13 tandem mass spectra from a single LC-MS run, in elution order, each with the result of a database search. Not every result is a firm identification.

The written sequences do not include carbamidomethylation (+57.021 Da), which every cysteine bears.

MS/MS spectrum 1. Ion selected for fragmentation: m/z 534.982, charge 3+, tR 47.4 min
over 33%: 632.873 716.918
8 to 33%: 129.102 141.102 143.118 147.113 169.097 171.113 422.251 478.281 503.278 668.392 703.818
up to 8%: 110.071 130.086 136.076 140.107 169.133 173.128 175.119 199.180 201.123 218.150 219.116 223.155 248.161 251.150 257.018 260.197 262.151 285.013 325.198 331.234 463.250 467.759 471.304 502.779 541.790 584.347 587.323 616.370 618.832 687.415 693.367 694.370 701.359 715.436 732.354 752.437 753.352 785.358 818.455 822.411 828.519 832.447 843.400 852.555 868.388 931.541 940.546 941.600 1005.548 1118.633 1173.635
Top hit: VAPAPARPSGPSK[+56.0262]ALK
Assignment confidence: 0.65
Assignments:
632.873 → y12++
716.918 → y14++
668.392 → y13++
141.102 → int AP-CO
478.281 → y14+++
169.097 → int AP
129.102 → y1-H2O
143.118 → a2
422.251 → y8++
147.113 → y1
171.113 → b2
260.197 → y2
940.546 → y9
130.086 → y1-NH3
584.347 → y11++
331.234 → y3
752.437 → y15++
325.198 → int PAR

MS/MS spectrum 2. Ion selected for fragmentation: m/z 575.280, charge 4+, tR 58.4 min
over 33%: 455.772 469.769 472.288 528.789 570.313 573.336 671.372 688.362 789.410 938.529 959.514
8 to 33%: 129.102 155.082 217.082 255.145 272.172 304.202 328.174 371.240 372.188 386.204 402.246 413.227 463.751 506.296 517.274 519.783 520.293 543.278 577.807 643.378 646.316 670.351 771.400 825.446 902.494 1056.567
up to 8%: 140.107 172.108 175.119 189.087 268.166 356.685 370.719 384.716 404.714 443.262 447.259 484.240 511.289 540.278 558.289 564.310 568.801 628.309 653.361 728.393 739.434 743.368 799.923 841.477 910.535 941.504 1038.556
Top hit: K[+56.0262]FQGIKHECQAN[+0.9840]GPEDLNR
Assignment confidence: 0.35
Assignments:
517.274 → b4
372.188 → y6++
646.316 → y5
304.202 → a2
402.246 → y3
628.309 → y5-H2O
175.119 → y1
743.368 → y6

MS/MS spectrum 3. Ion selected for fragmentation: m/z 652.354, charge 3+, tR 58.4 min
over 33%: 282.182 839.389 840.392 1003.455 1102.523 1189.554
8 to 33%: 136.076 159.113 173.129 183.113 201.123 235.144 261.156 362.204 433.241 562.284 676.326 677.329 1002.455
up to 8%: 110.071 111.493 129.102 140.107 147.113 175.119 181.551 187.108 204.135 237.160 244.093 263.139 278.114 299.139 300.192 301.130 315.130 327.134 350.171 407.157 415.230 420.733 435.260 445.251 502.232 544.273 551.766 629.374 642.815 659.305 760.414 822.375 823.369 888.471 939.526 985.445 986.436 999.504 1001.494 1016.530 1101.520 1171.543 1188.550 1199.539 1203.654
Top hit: RKPDTIEVQQMK[+56.0262]AQAR
Assignment confidence: 0.40
Assignments:
888.471 → y7
760.414 → y6
445.251 → y4
629.374 → y5
1016.530 → y8
175.119 → y1
939.526 → b8
999.504 → y8-NH3
420.733 → b7++

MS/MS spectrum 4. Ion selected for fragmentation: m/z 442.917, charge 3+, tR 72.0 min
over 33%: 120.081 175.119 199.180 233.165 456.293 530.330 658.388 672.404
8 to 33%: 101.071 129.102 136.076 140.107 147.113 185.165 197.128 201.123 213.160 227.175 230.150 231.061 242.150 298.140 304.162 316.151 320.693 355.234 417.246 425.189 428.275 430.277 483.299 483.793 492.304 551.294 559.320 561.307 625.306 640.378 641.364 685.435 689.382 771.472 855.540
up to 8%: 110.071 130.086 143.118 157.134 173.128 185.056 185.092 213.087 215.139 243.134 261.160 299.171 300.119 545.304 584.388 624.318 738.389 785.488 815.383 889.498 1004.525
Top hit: K[+56.0262]LANLINAEER
Assignment confidence: 0.20
Lower-ranked matches: KLENSPLGEALR [0.15]
Assignments (top candidate):
175.119 → y1
242.150 → b4++
304.162 → y2
355.234 → b6++
157.134 → a1

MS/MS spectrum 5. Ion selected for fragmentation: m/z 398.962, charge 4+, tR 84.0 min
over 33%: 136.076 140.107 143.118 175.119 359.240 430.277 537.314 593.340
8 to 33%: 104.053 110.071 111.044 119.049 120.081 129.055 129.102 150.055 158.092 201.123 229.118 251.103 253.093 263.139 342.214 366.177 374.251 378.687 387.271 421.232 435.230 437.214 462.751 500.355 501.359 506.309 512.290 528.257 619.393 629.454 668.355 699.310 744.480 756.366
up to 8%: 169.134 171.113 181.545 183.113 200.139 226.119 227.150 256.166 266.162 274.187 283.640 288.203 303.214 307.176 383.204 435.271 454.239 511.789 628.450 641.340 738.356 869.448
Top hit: LDHKFDLMYAK[+56.0262]R
Assignment confidence: 0.90
Formula: C73H113N19O19S; Theoretical neutral mass: 1591.8181 Da; Residues whose order the peaks leave open: L1-D2, K4-F5
Assignments:
136.076 → Imm-Y
430.277 → y3
175.119 → y1
359.240 → y2
593.340 → y4
120.081 → Imm-F
110.071 → Imm-H
201.123 → a2
756.366 → b6
253.093 → int DH
342.214 → y2-NH3
104.053 → Imm-M
158.092 → y1-NH3
435.230 → b7++
366.177 → b3
378.687 → b6++
229.118 → b2
528.257 → int DHKF
641.340 → b5
738.356 → b6-H2O
256.166 → int AK[+56.0262]
869.448 → b7
266.162 → int HK

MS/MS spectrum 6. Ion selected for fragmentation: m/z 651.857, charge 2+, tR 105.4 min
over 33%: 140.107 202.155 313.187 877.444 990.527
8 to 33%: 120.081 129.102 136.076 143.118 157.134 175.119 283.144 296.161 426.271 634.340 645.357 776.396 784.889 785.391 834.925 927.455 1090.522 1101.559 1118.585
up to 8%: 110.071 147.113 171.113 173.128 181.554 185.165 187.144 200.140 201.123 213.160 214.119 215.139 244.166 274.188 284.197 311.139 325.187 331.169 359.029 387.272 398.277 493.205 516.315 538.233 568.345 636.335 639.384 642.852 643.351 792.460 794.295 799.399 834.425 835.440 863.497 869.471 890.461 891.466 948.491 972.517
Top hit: K[+56.0262]QITMEELVR
Assignment confidence: 0.90
Formula: C56H99N15O18S; Theoretical neutral mass: 1301.7013 Da; Protein match: Plectin (PLEC, Q15149); Organism: Homo sapiens; Residues whose order the peaks leave open: none
Assignments:
990.527 → y8
877.444 → y7
313.187 → b2
776.396 → y6
1118.585 → y9
175.119 → y1
426.271 → b3
157.134 → a1
296.161 → b2-NH3
1101.559 → y9-NH3
645.357 → y5
516.315 → y4
387.272 → y3
643.351 → precursor-NH3++
185.165 → int LV-CO
215.139 → int IT
187.144 → int IT-CO
213.160 → int LV
398.277 → a3
972.517 → y8-H2O
642.852 → precursor-H2O++
274.188 → y2

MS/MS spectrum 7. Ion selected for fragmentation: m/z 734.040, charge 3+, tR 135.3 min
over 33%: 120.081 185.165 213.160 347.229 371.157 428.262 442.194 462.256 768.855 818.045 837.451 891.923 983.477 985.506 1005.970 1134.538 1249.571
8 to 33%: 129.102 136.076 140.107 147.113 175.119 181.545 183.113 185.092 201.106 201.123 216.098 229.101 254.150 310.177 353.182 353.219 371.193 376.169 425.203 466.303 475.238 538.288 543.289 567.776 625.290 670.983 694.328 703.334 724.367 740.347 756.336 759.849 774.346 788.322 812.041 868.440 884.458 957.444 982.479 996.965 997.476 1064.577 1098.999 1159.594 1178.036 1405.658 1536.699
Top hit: K[+56.0262]ACADATLSQITNNIDPVGR
Assignment confidence: 0.35
Assignments:
428.262 → y4
985.506 → y9
543.289 → y5
884.458 → y8
756.336 → b7-H2O
175.119 → y1
774.346 → b7
957.444 → b9-NH3

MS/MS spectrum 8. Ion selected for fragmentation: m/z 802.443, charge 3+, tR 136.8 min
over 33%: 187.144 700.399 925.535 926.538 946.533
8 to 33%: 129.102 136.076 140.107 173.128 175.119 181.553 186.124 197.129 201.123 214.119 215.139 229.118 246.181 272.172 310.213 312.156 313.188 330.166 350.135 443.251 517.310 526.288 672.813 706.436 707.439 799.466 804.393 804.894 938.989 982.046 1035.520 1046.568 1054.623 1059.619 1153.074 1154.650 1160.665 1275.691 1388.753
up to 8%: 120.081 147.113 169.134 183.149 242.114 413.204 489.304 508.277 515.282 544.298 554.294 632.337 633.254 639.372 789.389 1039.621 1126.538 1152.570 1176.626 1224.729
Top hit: VNVEAPDVNLEGLGGK[+56.0262]LKGPDVK via the M+1 peak
Assignment confidence: 0.25
Lower-ranked matches: VNVEAPDVNLEGLGGKLK[+56.0262]GPDVK via the M+1 peak [0.15]
Assignments (top candidate):
946.533 → y18++
214.119 → b2
129.102 → y1-H2O
982.046 → y19++
186.124 → a2
313.188 → b3
1054.623 → y10
1046.568 → y20++
246.181 → y2
1224.729 → y12
147.113 → y1
515.282 → y5

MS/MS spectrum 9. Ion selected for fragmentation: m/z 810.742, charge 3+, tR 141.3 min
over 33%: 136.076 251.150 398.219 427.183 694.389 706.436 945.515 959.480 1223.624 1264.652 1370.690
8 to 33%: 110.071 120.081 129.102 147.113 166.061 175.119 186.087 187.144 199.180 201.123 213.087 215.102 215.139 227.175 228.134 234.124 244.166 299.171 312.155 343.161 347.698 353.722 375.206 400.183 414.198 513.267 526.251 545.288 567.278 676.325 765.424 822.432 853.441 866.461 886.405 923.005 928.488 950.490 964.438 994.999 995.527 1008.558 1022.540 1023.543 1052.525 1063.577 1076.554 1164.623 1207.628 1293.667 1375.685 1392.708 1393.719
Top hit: VDINAPDVDVQGPDWHLK[+56.0262]MPK
Assignment confidence: 0.85
Formula: C109H168N28O33S; Theoretical neutral mass: 2429.2049 Da; Protein match: Neuroblast differentiation-associated protein AHNAK (AHNAK, Q09666); Organism: Homo sapiens; Residues whose order the peaks leave open: V1-D2, I3-N4, P6-D7, V8-V10, P13-K18
Assignments:
959.480 → y16++
1264.652 → y10
427.183 → int PDVD
244.166 → y2
215.102 → b2
1207.628 → y9
343.161 → int DIN
513.267 → b5
400.183 → int DVQG
414.198 → int DINA
1375.685 → y11-NH3
312.155 → int PDV
1393.719 → y11 M+1
110.071 → Imm-H
375.206 → y3
129.102 → y1-H2O
1392.708 → y11
526.251 → int PDVDV
299.171 → int INA
147.113 → y1
994.999 → y17++
853.441 → y14++

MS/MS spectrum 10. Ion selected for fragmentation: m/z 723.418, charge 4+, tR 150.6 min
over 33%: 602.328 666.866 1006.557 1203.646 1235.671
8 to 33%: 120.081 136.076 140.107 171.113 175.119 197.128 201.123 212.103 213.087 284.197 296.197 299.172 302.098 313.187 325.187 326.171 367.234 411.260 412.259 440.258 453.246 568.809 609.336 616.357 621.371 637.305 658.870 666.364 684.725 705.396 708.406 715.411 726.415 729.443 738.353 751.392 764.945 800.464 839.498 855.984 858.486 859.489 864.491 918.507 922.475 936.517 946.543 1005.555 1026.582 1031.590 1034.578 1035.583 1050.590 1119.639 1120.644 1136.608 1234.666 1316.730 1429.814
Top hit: VTIAQGGVLPNIQAVLLPK[+56.0262]K[+56.0262]TESHHK
Assignment confidence: 0.90
Formula: C131H220N36O37; Theoretical neutral mass: 2889.6440 Da; Residues whose order the peaks leave open: V1-T2, I3-V8, P10-N11, P18-K19, E22-K26
Assignments:
1203.646 → y9
602.328 → y9++
212.103 → int PN
800.464 → y13++
296.197 → b3-H2O
864.491 → y14++
658.870 → y10++
726.415 → b8
1316.730 → y10
839.498 → b9
284.197 → int AVL
637.305 → y5
684.725 → y17+++
325.187 → int LPN
764.945 → y12++
453.246 → int PNIQ
1026.582 → y17++
715.411 → y11++
708.406 → b8-H2O
1429.814 → y11
201.123 → b2
855.984 → y14-NH3++
367.234 → b4-H2O
738.353 → y6
922.475 → y7
1050.590 → b11
313.187 → int IAQ
609.336 → b7-H2O
171.113 → int AV
299.172 → int QAV

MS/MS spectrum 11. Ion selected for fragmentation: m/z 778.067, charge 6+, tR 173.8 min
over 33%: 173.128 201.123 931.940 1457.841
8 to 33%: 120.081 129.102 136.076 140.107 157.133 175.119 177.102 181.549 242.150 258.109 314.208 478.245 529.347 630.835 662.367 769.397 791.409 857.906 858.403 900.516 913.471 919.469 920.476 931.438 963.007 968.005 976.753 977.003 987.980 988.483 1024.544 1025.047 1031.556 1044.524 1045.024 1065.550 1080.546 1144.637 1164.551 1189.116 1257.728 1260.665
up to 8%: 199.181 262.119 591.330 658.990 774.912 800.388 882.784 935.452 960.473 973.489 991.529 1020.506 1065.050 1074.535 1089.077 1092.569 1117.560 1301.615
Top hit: SIVNYKPK[+56.0262]IDQLEGDHQLIQEALIFDNK[+56.0262]HTNYTMEHIR
Assignment confidence: 0.15
Lower-ranked matches: SIVNYK[+56.0262]PKIDQLEGDHQLIQEALIFDNK[+56.0262]HTNYTMEHIR [0.15]
Assignments (top candidate):
173.128 → a2
931.940 → y14++ M+1
201.123 → b2
931.438 → y14++
988.483 → y15++ M+1
987.980 → y15++
1045.024 → y16++ M+1
120.081 → Imm-F
858.403 → y13++ M+1
1044.524 → y16++
175.119 → y1
136.076 → Imm-Y
1164.551 → y9
857.906 → y13++
800.388 → y12++
1301.615 → y10
658.990 → y15+++

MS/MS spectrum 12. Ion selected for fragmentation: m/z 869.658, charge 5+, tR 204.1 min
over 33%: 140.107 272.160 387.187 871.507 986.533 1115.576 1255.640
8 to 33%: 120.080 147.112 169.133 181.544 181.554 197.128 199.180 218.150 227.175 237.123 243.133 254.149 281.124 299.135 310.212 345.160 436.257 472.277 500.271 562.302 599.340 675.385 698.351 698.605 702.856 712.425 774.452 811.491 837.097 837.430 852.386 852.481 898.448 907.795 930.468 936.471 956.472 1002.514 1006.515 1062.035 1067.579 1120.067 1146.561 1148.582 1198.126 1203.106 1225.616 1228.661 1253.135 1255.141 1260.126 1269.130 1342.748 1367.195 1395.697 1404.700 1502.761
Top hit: SK[+56.0262]DIVLVAYSALGSHREEPWVDPNSPVLLEDPVLCALAK
Assignment confidence: 0.40
Assignments:
871.507 → y8
387.187 → b3
986.533 → y9
1115.576 → y10
272.160 → b2
1255.640 → b22++ M+1
197.128 → int PV
837.430 → b22+++ M+1
1228.661 → y11
169.133 → int PV-CO
500.271 → b4
562.302 → y5
675.385 → y6
436.257 → y8++
1255.141 → b22++
1395.697 → b25-NH3++
199.180 → int LL-CO
227.175 → int LL
310.212 → int PVL
599.340 → b5
218.150 → y2
936.471 → b25+++
712.425 → b6
147.112 → y1
281.124 → int PNS-H2O
299.135 → int PNS
243.133 → int LE
774.452 → y7
837.097 → b22+++
472.277 → a4
345.160 → int LCA
811.491 → b7
254.149 → b2-H2O

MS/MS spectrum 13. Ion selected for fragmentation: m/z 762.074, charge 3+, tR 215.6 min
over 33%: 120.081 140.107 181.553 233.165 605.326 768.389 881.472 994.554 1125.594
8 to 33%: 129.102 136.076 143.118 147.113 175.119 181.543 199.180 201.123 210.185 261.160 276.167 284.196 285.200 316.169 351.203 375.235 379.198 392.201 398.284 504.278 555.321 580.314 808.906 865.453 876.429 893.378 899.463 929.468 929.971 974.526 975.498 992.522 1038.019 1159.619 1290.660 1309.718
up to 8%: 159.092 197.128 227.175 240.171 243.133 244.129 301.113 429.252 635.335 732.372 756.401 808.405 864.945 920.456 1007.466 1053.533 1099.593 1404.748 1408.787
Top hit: FLMAN[+0.9840]GQLVK[+56.0262]MLLYTEVTR
Assignment confidence: 0.85
Formula: C104H170N24O29S2; Theoretical neutral mass: 2283.2007 Da; Residues whose order the peaks leave open: F1-L2, A4-L8
Assignments:
768.389 → y6
881.472 → y7
605.326 → y5
1125.594 → y9
994.554 → y8
120.081 → Imm-F
233.165 → a2
261.160 → b2
1309.718 → y10
136.076 → Imm-Y
504.278 → y4
1159.619 → b10
975.498 → b9
580.314 → b10++
175.119 → y1
201.123 → int VT
375.235 → y3
876.429 → b8
199.180 → int LL-CO
1290.660 → b11
316.169 → int K[+56.0262]M
276.167 → y2
284.196 → int VK[+56.0262]
392.201 → b3
1408.787 → y11
301.113 → int N[+0.9840]GQ
429.252 → int K[+56.0262]ML
227.175 → int LL
244.129 → y4-NH3++
756.401 → precursor-NH3+++

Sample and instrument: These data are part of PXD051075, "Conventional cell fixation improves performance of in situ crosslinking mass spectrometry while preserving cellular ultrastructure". Species in the dataset: Escherichia coli and Homo sapiens. Sample details: strain: A549; material: cells; treatment: no fixation; dose: 1 mM labeling reagent; time: 30 min labeling; medium: Ham's F-12K with 10% FBS. The digestion used trypsin. Tandem mass spectra were obtained on Orbitrap Eclipse by means of HCD fragmentation.